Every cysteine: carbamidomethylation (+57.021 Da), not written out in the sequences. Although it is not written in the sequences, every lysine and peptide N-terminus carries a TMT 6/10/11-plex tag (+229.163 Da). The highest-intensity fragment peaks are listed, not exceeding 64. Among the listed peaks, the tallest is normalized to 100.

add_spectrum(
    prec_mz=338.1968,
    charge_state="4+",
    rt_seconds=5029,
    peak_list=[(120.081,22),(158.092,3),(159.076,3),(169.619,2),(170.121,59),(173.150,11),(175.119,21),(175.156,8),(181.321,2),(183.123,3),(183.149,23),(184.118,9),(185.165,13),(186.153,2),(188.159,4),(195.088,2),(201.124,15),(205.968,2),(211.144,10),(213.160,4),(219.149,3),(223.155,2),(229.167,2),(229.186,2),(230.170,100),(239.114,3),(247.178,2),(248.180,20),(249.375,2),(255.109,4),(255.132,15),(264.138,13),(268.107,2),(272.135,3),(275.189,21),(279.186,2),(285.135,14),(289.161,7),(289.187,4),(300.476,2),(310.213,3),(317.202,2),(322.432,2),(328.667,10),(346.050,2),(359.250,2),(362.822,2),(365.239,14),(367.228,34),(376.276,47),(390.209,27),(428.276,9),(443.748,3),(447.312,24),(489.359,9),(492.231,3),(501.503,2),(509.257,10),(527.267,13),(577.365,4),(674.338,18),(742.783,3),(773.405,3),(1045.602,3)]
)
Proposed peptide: HPLVFHTNR (0.99)
Modifications: only the fixed ones; Molecular formula: C59[13C]4H97N18[15N]O14; Calculated monoisotopic mass: 1348.7567 Da; Precursor mass error: +1.0 ppm; From protein: GTP-binding nuclear protein Ran (RAN, P62826); Residues: 48-56; Cleavage: one end was not made by the enzyme
Peak assignments: 230.17 whole tag; 367.23 b_1; 390.21 y_3; 120.08 imm F; 175.12 y_1; 674.34 y_5; 255.13 y_4-H2O^2; 527.27 y_4; 264.14 y_4^2; 509.26 y_4-H2O; 328.67 y_5-H2O^2; 184.12 b_1^2; 289.16 y_2; 289.19 b_3^2; 577.37 b_3; 773.41 y_6; 158.09 y_1-NH3; 310.21 internal PLV; 272.14 y_2-NH3; 443.75 y_7^2

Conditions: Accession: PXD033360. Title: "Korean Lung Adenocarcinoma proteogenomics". The sample was sourced from Homo sapiens. Conditions of this sample: material: lung tissue; clinical group: never-smoker lung adenocarcinoma without EGFR or ALK alteration; extract: tryptic peptides, high-pH reversed-phase fraction, global proteome; fraction: 15. For digestion, trypsin was used. The instrument was Q Exactive, and the fragmentation method was HCD.